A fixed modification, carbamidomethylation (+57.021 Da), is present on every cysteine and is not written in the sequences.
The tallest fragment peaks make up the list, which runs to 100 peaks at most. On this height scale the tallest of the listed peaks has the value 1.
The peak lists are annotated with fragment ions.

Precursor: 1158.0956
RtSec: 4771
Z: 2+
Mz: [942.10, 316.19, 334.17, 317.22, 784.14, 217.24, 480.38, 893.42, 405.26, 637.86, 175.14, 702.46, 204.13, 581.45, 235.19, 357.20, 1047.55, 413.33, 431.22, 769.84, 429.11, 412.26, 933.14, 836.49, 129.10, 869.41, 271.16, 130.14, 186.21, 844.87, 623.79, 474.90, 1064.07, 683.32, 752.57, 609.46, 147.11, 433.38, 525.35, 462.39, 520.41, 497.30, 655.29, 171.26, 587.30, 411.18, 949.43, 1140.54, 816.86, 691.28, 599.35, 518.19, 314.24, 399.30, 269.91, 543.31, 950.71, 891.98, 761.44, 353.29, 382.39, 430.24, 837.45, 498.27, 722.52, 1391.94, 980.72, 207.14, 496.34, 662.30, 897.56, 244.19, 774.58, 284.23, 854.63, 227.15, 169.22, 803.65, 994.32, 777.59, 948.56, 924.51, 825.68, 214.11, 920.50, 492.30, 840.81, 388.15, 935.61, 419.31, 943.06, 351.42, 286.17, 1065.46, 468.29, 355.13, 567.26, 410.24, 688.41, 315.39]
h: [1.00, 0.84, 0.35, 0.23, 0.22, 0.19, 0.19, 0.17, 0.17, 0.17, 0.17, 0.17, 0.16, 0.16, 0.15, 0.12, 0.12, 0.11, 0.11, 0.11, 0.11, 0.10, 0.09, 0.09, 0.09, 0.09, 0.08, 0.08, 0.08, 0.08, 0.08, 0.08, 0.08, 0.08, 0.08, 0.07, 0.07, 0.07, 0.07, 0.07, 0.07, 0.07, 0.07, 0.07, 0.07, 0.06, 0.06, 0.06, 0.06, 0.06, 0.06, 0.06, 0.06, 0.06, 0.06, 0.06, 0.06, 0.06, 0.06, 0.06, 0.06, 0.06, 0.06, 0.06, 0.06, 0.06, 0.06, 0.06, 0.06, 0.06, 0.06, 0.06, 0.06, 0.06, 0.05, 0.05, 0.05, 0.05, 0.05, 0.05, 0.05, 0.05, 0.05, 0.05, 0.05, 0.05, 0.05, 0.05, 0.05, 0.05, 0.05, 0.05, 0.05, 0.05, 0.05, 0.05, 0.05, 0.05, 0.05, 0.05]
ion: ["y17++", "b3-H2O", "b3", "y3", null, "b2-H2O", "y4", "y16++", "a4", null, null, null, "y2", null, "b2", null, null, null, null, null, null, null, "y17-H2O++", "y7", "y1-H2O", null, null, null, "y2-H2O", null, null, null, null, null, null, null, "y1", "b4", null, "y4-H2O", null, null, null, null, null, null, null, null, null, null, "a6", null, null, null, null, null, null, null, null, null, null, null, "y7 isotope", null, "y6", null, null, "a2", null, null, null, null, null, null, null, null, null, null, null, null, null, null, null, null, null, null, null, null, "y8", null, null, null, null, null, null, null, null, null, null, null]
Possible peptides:
  FSVVPPGTGICHQVNLEYLGK	firm, 99%
Modified residues: only the fixed ones
Molecular formula: C105H163N27O30S
Monoisotopic mass: 2314.1780 Da
Error: -0.6 ppm
Share of listed intensity explained: 44%
Cleavages seen: 11 of 20
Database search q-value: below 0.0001
Observed mass: 2314.177 Da

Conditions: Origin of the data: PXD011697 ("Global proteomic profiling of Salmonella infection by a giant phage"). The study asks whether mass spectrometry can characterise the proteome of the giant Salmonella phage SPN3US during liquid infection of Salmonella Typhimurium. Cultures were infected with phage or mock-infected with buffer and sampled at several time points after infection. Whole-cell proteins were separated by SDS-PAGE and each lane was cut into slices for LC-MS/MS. Experimental condition: organism: Salmonella enterica serovar Typhimurium; material: cells; medium: M9CA medium with glucose. The proteins had been digested by trypsin. The instrument was Orbitrap Fusion Lumos. Expect fragment mass errors of up to 0.5 m/z.